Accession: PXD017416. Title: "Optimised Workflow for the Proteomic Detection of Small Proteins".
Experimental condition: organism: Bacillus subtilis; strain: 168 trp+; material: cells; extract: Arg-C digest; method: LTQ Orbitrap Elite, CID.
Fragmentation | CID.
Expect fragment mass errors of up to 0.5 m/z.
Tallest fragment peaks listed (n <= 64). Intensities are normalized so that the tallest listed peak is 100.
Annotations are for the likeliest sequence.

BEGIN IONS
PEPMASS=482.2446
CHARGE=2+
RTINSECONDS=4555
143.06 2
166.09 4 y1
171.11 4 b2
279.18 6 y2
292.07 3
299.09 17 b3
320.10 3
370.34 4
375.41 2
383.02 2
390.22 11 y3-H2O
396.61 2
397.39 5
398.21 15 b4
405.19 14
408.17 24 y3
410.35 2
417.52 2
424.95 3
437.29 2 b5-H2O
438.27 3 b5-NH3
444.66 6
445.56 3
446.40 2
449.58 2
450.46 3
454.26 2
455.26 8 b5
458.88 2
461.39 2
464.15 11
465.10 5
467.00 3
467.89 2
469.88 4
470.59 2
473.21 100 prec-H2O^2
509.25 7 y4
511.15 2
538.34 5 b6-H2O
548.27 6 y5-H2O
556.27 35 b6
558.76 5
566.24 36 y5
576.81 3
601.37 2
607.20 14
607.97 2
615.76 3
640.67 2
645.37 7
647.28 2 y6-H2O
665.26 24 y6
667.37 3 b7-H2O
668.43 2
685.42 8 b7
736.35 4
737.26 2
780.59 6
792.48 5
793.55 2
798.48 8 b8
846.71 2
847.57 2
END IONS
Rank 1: GIQVGTEIM[Oxidation] [0.99]
Mods: oxidation on M9
Formula: C40H70N10O15S
Theoretical neutral mass: 962.4743 Da
Error: +0.4 ppm
Cleavages seen: 7 of 8
Observed mass: 962.475 Da